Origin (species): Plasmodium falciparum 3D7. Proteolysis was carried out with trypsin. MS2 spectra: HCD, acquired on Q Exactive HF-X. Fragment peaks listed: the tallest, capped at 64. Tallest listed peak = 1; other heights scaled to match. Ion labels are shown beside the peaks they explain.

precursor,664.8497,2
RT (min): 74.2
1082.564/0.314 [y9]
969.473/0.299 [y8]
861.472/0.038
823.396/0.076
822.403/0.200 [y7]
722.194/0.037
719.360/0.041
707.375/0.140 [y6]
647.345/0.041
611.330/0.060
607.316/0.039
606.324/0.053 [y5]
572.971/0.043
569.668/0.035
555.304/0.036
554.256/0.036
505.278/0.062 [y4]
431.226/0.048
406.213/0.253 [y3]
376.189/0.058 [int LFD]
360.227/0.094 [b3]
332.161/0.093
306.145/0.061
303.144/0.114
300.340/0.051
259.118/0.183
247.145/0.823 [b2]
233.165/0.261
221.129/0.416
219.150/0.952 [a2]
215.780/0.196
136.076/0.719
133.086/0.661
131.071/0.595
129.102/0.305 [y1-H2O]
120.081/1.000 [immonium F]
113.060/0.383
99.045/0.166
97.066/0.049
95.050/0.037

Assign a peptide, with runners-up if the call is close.
VFLFDTTVMQK, probability 0.99